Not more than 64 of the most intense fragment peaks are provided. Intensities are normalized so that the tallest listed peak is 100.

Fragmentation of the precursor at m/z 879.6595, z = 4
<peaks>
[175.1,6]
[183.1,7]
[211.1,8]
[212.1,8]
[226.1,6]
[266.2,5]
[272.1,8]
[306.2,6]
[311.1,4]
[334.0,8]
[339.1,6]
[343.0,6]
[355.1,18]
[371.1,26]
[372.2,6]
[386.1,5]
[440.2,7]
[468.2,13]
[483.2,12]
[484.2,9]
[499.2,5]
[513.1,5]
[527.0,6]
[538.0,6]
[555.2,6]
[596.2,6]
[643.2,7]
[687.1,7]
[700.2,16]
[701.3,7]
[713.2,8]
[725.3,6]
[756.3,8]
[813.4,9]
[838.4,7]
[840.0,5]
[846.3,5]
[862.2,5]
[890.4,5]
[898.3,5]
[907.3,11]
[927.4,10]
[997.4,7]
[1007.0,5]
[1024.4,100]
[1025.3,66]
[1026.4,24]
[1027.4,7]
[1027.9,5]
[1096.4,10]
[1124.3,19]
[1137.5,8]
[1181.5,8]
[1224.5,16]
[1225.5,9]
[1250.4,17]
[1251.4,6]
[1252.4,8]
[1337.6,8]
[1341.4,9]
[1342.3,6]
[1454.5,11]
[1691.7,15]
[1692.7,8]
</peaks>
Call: HQC[Carbamidomethyl]TC[Carbamidomethyl]ID[Dehydrated]GAVGC[Carbamidomethyl]IPLC[Carbamidomethyl]PQELSLPNLGC[Carbamidomethyl]PNPR (confidence 80%)
Neutral mass: 3514.609 Da
Peak identities: 175.1 (y_1) | 272.1 (y_2) | 386.1 (y_3) | 483.2 (y_4) | 643.2 (y_5) | 700.2 (y_6) | 813.4 (y_7) | 927.4 (y_8) | 1024.4 (y_9) | 1137.5 (y_10) | 1224.5 (y_11) | 1337.6 (y_12) | 1691.7 (y_15) | 846.3 (y_15 2+) | 266.2 (b_2) | 527.0 (b_4) | 687.1 (b_5) | 1124.3 (b_10) | 1341.4 (b_12) | 1454.5 (b_13) | 499.2 (a_4) | 997.4 (a_9) | 1096.4 (a_10) | 701.3 (y_6 isotope) | 1225.5 (y_11 isotope) | 1342.3 (b_12 isotope) | 1692.7 (y_15 isotope)

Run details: Proteolysis: trypsin. The fragmentation method was HCD. Low-resolution MS/MS; allow 0.5 m/z on fragment masses.